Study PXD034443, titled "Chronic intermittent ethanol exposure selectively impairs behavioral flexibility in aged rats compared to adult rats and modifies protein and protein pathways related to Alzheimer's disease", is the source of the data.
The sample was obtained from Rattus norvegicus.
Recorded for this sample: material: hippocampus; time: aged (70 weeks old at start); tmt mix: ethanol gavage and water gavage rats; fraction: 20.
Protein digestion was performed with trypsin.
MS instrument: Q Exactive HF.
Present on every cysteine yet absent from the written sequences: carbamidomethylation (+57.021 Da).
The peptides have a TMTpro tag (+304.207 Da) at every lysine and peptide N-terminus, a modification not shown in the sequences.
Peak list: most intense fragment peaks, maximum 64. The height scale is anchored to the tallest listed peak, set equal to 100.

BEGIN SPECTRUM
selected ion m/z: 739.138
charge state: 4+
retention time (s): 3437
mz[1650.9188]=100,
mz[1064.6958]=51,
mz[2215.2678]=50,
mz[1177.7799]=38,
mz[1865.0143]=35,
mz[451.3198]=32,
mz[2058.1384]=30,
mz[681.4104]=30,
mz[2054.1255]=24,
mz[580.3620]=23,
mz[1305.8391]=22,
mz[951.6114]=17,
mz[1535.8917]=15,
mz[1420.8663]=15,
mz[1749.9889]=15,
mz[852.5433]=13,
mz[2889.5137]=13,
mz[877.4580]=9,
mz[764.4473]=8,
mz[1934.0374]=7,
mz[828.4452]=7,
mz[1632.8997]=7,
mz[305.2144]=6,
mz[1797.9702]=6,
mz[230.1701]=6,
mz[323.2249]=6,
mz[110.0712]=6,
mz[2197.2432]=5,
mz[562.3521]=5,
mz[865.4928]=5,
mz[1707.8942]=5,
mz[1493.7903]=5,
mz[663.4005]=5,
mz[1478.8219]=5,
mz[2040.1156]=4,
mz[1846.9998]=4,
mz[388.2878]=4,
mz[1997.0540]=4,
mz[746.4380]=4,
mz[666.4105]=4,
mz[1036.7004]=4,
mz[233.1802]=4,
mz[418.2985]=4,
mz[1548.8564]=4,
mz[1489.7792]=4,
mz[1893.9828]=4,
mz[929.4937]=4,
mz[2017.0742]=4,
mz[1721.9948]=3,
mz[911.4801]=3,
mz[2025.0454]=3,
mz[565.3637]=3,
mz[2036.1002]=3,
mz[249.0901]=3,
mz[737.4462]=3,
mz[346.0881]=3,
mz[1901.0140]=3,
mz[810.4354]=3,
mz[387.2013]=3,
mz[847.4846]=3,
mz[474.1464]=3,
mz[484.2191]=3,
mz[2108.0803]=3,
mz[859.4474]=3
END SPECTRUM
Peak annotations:
ion	m/z
y1 +K	451.3198
y2 +E	580.3620
y3 +T	681.4104
y4 +M(ox)	828.4452
y5 +T	929.4937
b2 +KD	852.5433
b3 +V	951.6114
b4 +I	1064.6958
b5 +L	1177.7799
b6 +Q	1305.8391
b7 +D	1420.8663
b8 +D	1535.8917
b9 +D	1650.9188
b10 +V	1749.9889
b11 +D	1865.0143
b12 +C	2025.0454
y2-18	562.3521
y3-18	663.4005
y4-64	764.4473
y4-18	810.4354
y5-64	865.4928
y5-18	911.4801
b9-18	1632.8997
b11-18	1846.9998
b13-18	2108.0803
a4	1036.7004
a10	1721.9948
a12	1997.0540
internal TM(ox)	249.0901
internal DDD	346.0881
internal QDDD	474.1464
cleaved tag	305.2144
Ranking: {"KDVILQDDDVDCTM(ox)TEK": "99%"}
Molecular formula: C106[13C]21H212N24[15N]6O44S2
Calculated mass: 2952.5242 Da
Matched intensity: 67%
Bond coverage: 15 of 16
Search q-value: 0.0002
Source protein: Protein kinase C epsilon type (Prkce, P09216)
Residues: 441-457
Measured neutral mass: 2952.523 Da